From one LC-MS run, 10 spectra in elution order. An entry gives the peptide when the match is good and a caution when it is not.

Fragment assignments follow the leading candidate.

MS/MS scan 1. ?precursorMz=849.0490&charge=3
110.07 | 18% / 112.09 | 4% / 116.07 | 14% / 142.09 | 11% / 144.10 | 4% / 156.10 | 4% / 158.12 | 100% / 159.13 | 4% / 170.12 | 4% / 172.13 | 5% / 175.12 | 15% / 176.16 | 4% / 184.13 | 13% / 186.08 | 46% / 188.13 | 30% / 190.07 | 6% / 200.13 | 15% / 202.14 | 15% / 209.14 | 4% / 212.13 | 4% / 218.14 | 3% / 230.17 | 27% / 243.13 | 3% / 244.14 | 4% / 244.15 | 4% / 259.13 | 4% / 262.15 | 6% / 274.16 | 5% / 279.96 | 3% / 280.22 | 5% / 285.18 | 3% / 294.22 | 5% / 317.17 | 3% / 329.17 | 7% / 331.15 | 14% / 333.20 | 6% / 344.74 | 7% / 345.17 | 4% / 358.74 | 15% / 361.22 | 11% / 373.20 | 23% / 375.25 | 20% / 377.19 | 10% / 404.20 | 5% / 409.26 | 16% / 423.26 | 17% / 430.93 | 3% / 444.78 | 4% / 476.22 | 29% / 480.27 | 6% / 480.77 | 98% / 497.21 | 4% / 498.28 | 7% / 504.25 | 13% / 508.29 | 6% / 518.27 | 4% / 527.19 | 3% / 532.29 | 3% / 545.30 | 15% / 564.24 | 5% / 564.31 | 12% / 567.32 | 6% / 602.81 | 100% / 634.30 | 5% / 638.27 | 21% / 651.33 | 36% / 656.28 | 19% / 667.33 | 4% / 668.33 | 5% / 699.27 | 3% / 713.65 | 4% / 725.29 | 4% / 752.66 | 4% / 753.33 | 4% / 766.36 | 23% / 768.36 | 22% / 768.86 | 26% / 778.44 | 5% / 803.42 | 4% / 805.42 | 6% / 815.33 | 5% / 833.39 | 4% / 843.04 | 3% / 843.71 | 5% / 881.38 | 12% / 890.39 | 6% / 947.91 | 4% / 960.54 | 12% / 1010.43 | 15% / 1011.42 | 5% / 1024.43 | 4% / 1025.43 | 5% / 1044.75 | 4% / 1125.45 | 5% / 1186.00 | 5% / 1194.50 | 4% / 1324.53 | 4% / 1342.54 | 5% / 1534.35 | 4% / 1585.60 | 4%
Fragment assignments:
y1: 175.12
y2: 262.15
y3: 361.22
y4: 498.28
y5: 651.33
y6: 766.36
y7: 881.38
y8: 1010.43
y9: 1125.45
y13: 1585.60
b1²⁺: 294.22
b2²⁺: 358.74
b3²⁺: 423.26
b4: 960.54
b4²⁺: 480.77
b5²⁺: 545.30
b6²⁺: 602.81
b7²⁺: 667.33
b9²⁺: 768.36
b11²⁺: 890.39
b12²⁺: 947.91
b13²⁺: 1024.43
y2-H2O: 244.14
y4-H2O: 480.27
y5-NH3: 634.30
precursor-H2O³⁺: 843.04
imm(H): 110.07
imm(R-NH3): 112.09
cleaved tag: 230.17
b9²⁺ isotope: 768.86
Best hit: [TMT6plex]-K[TMT6plex]EEDEDESDEDDH[Oxidation]HVSR
Assignment confidence: 0.90

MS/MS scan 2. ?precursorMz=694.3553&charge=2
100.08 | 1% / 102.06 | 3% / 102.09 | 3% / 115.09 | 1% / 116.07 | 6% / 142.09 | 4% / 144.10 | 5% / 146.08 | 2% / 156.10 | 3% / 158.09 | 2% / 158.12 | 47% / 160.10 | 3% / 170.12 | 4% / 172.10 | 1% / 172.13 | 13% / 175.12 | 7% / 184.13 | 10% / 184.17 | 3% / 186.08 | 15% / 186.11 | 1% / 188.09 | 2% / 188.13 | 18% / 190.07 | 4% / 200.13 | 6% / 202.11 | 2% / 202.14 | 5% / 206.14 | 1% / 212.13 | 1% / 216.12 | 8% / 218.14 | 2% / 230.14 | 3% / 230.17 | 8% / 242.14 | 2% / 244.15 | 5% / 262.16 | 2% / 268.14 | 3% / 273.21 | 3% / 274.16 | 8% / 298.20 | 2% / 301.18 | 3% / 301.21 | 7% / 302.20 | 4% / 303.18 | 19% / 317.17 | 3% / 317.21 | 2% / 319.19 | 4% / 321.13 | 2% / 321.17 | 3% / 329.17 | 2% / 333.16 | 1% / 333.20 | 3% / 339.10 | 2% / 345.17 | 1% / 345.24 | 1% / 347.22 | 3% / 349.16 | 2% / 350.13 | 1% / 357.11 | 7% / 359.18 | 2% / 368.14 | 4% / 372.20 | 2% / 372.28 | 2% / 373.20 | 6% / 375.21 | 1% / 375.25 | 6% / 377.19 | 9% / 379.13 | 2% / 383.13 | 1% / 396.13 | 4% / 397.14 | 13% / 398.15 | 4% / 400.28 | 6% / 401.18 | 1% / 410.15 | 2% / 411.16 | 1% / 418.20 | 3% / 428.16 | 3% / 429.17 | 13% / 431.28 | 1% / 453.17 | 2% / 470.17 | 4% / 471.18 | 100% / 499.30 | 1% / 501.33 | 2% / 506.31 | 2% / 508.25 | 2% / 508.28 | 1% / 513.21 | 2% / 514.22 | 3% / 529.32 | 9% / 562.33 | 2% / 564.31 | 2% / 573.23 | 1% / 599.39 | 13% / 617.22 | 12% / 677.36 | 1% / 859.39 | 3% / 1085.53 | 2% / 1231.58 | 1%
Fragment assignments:
y1: 175.12
y3: 303.18
y4: 418.20
y8: 859.39
b1: 301.21
b2: 400.28
b3: 529.32
b8: 1085.53
y1-NH3: 158.09
y4-NH3: 401.18
a1: 273.21
a2: 372.28
a3: 501.33
imm(E): 102.06
cleaved tag: 230.17
Best hit: [TMT6plex]-AVEPSQEN[Deamidated]GAR
Assignment confidence: 0.60

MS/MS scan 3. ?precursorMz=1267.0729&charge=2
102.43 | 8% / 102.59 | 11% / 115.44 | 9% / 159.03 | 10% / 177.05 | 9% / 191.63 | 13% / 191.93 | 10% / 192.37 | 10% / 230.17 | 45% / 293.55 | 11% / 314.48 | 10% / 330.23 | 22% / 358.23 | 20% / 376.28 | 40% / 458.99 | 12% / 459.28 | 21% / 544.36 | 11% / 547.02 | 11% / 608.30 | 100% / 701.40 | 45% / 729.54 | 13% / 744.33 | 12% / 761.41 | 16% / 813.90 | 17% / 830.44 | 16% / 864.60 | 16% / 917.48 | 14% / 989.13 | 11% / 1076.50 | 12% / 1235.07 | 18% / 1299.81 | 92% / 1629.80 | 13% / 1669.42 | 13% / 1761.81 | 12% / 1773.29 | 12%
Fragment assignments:
y6: 608.30
b1: 358.23
b2: 459.28
b4: 701.40
b5: 830.44
b6: 917.48
a1: 330.23
a3: 544.36
cleaved tag: 230.17
Best hit: [TMT6plex]-QTLEESQSM[Oxidation]GSWEADSSTASR as its M+1 isotope
Assignment confidence: 0.75
Alternative assignments: [TMT6plex]-QTLEESQSMGSW[Oxidation]EADSSTASR as its M+1 isotope (0.15)

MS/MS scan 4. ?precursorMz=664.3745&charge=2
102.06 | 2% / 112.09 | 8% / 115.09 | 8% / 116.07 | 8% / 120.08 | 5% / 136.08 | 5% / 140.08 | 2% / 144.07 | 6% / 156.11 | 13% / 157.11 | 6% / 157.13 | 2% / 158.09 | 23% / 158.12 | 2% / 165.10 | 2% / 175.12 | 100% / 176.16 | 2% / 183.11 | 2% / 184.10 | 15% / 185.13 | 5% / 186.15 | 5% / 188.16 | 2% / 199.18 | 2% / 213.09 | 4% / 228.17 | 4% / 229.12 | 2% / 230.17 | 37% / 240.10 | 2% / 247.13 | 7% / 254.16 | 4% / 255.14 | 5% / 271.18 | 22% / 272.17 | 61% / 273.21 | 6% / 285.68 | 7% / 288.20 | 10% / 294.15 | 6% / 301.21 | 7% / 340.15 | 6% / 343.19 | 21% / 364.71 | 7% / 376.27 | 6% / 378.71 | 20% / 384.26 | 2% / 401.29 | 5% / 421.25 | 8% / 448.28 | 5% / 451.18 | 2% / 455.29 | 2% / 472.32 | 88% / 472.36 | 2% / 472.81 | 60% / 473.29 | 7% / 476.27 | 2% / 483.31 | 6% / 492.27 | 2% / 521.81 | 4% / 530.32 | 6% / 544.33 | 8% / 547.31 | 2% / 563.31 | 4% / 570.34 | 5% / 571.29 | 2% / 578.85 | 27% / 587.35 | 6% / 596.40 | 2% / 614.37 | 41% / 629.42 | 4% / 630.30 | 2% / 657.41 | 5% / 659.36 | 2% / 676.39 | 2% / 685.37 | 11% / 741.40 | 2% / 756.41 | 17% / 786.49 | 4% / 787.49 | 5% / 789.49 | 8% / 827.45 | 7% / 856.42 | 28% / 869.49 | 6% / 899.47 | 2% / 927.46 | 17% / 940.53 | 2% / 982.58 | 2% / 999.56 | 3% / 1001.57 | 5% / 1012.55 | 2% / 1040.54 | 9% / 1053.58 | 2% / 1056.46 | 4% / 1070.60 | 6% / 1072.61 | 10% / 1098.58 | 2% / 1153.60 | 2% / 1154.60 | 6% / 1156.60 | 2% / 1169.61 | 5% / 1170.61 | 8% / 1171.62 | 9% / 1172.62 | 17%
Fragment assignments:
y1: 175.12
y2: 288.20
y3: 401.29
y4: 472.32
y5: 587.35
b1: 301.21
b4: 741.40
b5: 856.42
b6: 927.46
b7: 1040.54
y1-H2O: 157.11
y1-NH3: 158.09
y2-NH3: 271.18
y3-NH3: 384.26
y4-NH3: 455.29
a1: 273.21
a6: 899.47
a7: 1012.55
imm(R-NH3): 112.09
cleaved tag: 230.17
Best hit: [TMT6plex]-APDK[Succinyl]DAILR
Assignment confidence: 0.90

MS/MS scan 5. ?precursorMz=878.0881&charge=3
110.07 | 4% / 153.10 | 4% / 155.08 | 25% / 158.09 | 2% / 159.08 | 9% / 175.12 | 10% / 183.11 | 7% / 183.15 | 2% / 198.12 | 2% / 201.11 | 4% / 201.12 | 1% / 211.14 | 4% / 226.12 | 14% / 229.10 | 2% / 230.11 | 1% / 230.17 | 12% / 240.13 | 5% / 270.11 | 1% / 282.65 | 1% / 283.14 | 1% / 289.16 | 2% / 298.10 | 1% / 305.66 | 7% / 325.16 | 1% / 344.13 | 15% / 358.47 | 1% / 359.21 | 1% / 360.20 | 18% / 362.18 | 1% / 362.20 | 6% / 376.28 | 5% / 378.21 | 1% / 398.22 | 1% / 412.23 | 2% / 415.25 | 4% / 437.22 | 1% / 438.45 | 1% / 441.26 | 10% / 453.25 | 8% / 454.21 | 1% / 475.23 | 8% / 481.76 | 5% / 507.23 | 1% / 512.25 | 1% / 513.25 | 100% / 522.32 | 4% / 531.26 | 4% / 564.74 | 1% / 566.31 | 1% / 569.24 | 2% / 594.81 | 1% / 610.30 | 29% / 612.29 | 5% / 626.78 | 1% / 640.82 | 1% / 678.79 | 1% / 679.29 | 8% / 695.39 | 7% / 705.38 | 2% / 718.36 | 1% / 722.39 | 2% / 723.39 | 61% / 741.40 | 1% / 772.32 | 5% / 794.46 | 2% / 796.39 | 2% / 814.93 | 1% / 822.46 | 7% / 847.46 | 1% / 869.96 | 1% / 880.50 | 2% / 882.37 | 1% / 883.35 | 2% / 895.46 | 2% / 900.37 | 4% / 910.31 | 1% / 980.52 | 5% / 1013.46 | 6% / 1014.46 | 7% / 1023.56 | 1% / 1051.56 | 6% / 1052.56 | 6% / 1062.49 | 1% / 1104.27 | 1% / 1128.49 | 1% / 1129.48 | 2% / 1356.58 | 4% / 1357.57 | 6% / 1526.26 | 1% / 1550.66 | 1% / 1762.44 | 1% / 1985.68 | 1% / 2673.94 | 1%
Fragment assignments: none
Best hit: unassigned

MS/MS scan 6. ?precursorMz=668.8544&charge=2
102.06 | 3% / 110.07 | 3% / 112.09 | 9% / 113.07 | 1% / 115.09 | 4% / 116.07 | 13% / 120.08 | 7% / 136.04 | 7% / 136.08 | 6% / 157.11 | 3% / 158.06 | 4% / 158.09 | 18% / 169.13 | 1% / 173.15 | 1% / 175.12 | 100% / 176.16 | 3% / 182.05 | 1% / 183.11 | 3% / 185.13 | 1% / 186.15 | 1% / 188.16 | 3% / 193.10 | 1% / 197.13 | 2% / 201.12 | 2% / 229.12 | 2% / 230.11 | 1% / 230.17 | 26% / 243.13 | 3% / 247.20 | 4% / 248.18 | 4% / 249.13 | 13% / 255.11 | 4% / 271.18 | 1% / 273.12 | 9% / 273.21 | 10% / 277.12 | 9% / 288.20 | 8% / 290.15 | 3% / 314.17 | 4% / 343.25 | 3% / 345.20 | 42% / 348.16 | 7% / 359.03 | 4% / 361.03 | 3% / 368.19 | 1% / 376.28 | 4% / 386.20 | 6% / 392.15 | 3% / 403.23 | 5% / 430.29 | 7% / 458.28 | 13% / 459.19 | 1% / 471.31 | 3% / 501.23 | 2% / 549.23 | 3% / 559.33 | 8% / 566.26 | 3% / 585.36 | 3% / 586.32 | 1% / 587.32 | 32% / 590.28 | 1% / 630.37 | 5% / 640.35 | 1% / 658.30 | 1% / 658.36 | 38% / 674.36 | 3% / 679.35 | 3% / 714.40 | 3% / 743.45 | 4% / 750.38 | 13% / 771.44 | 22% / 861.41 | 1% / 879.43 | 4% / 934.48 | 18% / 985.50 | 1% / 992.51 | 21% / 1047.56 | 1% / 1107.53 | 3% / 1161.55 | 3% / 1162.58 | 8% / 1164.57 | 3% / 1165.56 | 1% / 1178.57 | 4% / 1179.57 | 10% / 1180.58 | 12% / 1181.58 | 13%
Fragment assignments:
y1: 175.12
y2: 290.15
y3: 403.23
y4: 566.26
y5: 679.35
y6: 750.38
y7: 879.43
y8: 992.51
b1: 345.20
b2: 458.28
b3: 587.32
b4: 658.36
b5: 771.44
b6: 934.48
b7: 1047.56
b8: 1162.58
y1-H2O: 157.11
y1-NH3: 158.09
y2-NH3: 273.12
y3-NH3: 386.20
y4-NH3: 549.23
y7-H2O: 861.41
b4-H2O: 640.35
a2: 430.29
a3: 559.33
a4: 630.37
a5: 743.45
AL internal: 185.13
LD-CO internal: 201.12
LD internal: 229.12
LE internal: 243.13
LM[Dioxidation]-CO internal: 249.13
LM[Dioxidation] internal: 277.12
LEA internal: 314.17
ALM[Dioxidation] internal: 348.16
M[Dioxidation]LD internal: 392.15
imm(E): 102.06
imm(R-NH3): 112.09
cleaved tag: 230.17
Best hit: [TMT6plex]-DLEALM[Dioxidation]LDR
Assignment confidence: 0.90

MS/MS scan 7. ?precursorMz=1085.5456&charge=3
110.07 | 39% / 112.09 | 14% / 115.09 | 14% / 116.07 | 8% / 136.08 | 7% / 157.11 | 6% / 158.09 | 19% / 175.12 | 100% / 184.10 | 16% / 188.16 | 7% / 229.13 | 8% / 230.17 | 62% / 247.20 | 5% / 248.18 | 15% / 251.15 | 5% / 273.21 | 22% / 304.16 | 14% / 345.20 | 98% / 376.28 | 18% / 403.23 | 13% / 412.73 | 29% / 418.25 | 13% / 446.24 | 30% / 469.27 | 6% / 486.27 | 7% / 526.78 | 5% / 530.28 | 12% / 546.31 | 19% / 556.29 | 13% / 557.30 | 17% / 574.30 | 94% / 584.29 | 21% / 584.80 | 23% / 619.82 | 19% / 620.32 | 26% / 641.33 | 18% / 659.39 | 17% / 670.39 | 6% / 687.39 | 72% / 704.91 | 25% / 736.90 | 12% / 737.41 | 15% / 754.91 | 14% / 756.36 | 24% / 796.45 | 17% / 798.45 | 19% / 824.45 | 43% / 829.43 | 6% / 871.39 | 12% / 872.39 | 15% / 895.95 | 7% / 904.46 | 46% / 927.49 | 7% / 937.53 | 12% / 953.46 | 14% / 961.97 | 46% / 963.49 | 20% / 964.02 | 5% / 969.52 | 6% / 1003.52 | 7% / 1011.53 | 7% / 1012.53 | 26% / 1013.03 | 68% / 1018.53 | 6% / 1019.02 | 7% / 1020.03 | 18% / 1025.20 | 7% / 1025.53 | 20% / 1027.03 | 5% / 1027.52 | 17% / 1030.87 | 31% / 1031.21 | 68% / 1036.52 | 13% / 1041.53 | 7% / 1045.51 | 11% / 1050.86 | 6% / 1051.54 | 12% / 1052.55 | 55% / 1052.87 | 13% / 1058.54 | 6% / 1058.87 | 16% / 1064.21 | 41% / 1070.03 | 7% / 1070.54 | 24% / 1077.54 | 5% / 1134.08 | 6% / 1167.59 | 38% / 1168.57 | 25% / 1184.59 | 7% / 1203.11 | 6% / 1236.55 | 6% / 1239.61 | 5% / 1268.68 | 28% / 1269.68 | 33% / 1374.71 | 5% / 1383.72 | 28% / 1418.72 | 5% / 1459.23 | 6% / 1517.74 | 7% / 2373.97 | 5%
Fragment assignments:
y1: 175.12
y2: 304.16
y3: 403.23
b1: 345.20
b2: 446.24
b3: 574.30
b4: 687.39
b5: 824.45
b5²⁺: 412.73
b6: 937.53
b6²⁺: 469.27
b7: 1052.55
b7²⁺: 526.78
b8: 1167.59
b8²⁺: 584.29
b9²⁺: 619.82
b16²⁺: 1025.53
y1-H2O: 157.11
y1-NH3: 158.09
y7-H2O: 829.43
b3-H2O: 556.29
a2: 418.25
a3: 546.31
a4: 659.39
a5: 796.45
imm(H): 110.07
imm(R-NH3): 112.09
cleaved tag: 230.17
b8²⁺ isotope: 584.80
b9²⁺ isotope: 620.32
Best hit: [TMT6plex]-DTQLHLDDALRGQEDLK[Succinyl]EQ[Deamidated]LAMVER as its M+1 isotope
Assignment confidence: 0.55
Alternative assignments: [TMT6plex]-DTQLHLDDALRGQEDLK[Succinyl]EQLAMVER as its M+2 isotope (0.20); [TMT6plex]-DTQLHLDDALRGQ[Deamidated]EDLK[Succinyl]EQLAMVER as its M+1 isotope (0.15)

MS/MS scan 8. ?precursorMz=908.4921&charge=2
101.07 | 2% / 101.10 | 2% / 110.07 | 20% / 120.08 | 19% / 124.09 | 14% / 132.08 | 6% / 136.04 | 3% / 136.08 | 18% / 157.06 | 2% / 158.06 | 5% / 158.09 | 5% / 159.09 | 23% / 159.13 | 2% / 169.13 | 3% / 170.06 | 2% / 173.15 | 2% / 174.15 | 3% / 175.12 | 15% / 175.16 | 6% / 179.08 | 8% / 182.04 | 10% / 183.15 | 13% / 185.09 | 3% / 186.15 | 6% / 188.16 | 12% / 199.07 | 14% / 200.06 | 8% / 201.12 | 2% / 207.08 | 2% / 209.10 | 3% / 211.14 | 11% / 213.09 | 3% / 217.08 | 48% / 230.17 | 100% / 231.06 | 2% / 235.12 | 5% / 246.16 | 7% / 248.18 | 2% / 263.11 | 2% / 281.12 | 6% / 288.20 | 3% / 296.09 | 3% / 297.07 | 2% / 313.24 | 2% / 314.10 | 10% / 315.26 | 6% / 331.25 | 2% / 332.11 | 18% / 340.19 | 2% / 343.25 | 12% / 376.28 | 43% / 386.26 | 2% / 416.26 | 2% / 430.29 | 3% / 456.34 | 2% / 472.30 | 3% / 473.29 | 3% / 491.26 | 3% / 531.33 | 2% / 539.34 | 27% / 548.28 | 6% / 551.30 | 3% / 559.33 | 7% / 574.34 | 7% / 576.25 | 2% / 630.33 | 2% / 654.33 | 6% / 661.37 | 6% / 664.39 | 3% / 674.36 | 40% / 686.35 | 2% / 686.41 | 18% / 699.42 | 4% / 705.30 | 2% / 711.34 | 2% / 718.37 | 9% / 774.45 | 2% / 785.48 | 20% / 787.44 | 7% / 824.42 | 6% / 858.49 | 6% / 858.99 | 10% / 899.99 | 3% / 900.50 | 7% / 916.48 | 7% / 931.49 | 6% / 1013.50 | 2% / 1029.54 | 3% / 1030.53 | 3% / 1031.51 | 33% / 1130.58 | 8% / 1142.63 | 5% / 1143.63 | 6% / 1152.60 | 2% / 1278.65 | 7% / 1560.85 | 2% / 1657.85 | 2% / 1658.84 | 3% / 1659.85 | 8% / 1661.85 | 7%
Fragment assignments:
y1: 376.28
y2: 539.34
y3: 686.41
y4: 785.48
y5: 900.50
y6: 1029.54
y7: 1142.63
b2: 559.33
b3: 674.36
b4: 787.44
b5: 916.48
b6: 1031.51
b7: 1130.58
b6-H2O: 1013.50
b8-H2O²⁺: 630.33
a2: 531.33
precursor-NH3²⁺: 899.99
imm(F): 120.08
imm(Y): 136.08
cleaved tag: 230.17
y7 isotope: 1143.63
Best hit: [TMT6plex]-TK[Succinyl]DIEDVFYK[TMT6plex]
Assignment confidence: 0.90

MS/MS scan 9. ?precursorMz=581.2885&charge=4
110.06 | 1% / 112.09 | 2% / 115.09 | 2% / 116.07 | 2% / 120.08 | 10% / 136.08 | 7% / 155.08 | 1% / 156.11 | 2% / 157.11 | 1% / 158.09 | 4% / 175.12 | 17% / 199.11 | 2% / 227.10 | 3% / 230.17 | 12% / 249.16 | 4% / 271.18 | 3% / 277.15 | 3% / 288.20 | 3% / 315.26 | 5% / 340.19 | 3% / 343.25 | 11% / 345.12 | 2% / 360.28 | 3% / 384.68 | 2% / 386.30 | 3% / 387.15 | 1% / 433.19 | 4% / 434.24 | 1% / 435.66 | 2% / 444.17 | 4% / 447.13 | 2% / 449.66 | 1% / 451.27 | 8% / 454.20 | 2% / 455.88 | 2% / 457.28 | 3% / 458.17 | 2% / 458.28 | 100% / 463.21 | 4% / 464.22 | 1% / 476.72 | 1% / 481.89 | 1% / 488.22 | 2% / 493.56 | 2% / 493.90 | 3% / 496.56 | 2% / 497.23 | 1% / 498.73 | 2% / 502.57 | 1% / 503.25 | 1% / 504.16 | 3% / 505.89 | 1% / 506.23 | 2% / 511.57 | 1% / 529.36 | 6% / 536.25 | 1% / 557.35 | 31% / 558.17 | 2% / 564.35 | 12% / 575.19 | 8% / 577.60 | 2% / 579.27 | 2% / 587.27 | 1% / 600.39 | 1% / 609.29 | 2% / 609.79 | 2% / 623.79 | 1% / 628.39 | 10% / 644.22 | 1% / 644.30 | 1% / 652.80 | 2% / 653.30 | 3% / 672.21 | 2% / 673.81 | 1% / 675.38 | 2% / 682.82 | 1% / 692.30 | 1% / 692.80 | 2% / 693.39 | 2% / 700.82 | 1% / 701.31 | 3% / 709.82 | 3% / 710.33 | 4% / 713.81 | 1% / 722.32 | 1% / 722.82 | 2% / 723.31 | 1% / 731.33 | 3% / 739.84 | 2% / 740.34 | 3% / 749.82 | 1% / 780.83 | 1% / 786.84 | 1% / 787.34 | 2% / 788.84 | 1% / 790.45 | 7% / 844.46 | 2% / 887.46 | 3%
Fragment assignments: none
Best hit: unknown

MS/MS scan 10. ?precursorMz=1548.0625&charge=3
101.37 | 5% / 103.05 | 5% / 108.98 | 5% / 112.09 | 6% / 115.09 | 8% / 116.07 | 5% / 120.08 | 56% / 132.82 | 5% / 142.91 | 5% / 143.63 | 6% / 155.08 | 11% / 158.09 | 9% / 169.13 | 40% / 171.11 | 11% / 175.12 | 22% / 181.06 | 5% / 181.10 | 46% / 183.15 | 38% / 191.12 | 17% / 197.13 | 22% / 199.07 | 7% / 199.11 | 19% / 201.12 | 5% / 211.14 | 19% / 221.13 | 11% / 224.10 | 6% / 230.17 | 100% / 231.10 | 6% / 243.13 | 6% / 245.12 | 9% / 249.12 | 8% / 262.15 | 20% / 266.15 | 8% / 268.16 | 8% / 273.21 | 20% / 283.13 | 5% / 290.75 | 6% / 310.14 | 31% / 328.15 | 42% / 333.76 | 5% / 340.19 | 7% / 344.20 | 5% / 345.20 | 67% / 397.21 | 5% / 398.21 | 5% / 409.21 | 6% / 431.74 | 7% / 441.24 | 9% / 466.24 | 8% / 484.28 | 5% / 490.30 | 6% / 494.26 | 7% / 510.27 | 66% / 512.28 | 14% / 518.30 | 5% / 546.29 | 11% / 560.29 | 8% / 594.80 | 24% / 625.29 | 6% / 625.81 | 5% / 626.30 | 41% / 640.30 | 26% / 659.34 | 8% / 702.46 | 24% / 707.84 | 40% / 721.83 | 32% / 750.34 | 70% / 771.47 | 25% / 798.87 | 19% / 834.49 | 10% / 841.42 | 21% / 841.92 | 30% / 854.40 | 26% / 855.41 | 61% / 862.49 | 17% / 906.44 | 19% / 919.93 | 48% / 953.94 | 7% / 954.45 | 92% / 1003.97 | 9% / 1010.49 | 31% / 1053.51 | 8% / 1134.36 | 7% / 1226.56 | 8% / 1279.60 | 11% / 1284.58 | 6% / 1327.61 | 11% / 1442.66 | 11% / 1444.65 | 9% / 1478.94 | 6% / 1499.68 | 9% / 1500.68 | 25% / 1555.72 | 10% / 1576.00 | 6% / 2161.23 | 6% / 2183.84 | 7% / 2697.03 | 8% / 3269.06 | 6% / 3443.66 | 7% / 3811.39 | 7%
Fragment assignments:
y1: 175.12
y2: 262.15
y3: 409.21
y4: 510.27
y5: 625.29
y7: 854.40
y9: 1010.49
y11: 1226.56
y12: 1327.61
y14: 1555.72
b1: 345.20
b2: 702.46
b3: 862.49
b3²⁺: 431.74
b5²⁺: 560.29
b6: 1279.60
b6²⁺: 640.30
b7: 1442.66
b7²⁺: 721.83
b8: 1499.68
b8²⁺: 750.34
b9²⁺: 798.87
b10²⁺: 855.41
b11²⁺: 919.93
y1-NH3: 158.09
y2-NH3: 245.12
a3: 834.49
GPL internal: 268.16
PTE-H2O internal: 310.14
PTE internal: 328.15
PLE internal: 340.19
VFP internal: 344.20
GPLE internal: 397.21
PTEL internal: 441.24
PTELAF internal: 659.34
imm(R-NH3): 112.09
imm(F): 120.08
cleaved tag: 230.17
Best hit: [TMT6plex]-DK[TMT6plex]C[Carbamidomethyl]PC[Carbamidomethyl]C[Carbamidomethyl]YGPLEC[Carbamidomethyl]P[Oxidation]VFPTELAFALDTSEGVTQDTFSR
Assignment confidence: 0.35
Alternative assignments: [TMT6plex]-DK[TMT6plex]C[Carbamidomethyl]PC[Carbamidomethyl]C[Carbamidomethyl]YGPLEC[Carbamidomethyl]PVFP[Oxidation]TELAFALDTSEGVTQDTFSR (0.30)

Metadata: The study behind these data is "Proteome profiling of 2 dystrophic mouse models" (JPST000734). This one is from Mus musculus. Conditions of this sample: strain: C57BL/6 background; material: tibialis anterior muscle; health: mixed: healthy and Duchenne muscular dystrophy models; time: 80 weeks of age; multiplexed genotypes: wild type, mdx, mdx52 (3 mice each); fraction: IEF fraction 14. Protease: trypsin. Instrument: Q Exactive; fragmentation: HCD.